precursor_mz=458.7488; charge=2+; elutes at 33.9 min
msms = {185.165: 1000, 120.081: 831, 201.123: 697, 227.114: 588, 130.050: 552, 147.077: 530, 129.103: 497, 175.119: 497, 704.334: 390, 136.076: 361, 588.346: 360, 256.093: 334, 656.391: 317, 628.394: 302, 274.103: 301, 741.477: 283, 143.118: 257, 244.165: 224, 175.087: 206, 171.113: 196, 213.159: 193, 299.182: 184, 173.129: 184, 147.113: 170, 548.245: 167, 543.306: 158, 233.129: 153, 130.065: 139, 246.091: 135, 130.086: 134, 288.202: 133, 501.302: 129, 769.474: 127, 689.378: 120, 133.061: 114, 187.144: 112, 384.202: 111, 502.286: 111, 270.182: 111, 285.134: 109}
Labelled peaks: immonium F = 120.081, a2 = 185.165, b2 = 213.159, y2 = 227.114, b3 = 270.182, b6 = 543.306, y5 = 548.245, y7 = 704.334
Candidate peptides:
  VIGVSSFHA (very strong, 98%)
PTMs: none; Elemental formula: C42H65N11O12; Calculated monoisotopic mass: 915.4814 Da; Matched intensity: 30%; Bond coverage: 5 of 8; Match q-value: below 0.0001; Species: Mus musculus; Neutral mass: 915.483 Da; Specificity: one end was not made by the enzyme

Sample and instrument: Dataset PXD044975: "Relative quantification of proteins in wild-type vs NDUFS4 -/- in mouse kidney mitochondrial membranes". Organism of origin: Mus musculus. Recorded for this sample: material: kidney mitochondrial membranes; genotype: wild type; health: healthy; time: age 4-5 weeks. Digestion of the proteins employed trypsin. Instrument: Q Exactive HF (fragmentation by HCD).